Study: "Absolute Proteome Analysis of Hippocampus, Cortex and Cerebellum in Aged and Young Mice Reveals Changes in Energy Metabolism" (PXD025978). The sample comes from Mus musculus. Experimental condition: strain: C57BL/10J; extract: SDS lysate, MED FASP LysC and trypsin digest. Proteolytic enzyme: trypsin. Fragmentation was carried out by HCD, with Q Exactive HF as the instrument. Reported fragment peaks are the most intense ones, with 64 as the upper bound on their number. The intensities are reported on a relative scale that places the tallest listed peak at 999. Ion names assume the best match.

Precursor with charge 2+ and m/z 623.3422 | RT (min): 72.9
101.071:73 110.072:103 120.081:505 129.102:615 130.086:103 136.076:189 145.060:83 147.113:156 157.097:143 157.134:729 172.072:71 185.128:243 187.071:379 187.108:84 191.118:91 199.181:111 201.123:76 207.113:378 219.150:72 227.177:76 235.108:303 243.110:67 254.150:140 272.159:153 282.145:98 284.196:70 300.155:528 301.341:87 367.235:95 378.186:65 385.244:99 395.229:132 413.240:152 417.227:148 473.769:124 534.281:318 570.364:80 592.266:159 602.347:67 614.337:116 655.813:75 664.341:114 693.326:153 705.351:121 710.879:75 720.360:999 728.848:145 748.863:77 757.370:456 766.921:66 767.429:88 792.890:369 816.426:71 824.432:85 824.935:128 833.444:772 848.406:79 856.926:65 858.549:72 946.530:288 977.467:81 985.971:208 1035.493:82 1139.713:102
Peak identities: {"147.113": "y1 +K", "534.281": "y4 +CQR", "720.360": "y5 +W", "833.444": "y6 +L", "417.227": "y6 2+", "946.530": "y7 +L", "473.769": "y7 2+", "187.071": "b2 +EG", "300.155": "b3 +L", "413.240": "b4 +L", "129.102": "y1-H2O", "130.086": "y1-NH3", "816.426": "y6-NH3", "282.145": "b3-H2O", "395.229": "b4-H2O", "272.159": "a3", "385.244": "a4", "614.337": "p-H2O 2+", "284.196": "GLL internal", "101.071": "immonium Q"}
Likeliest peptide: EGLLLWCQRK - near certain, 99%
Mods: none; Explained intensity: 45%; Observed mass: 1244.670 Da; Order not shown by the fragments: E1-G2, C7-R9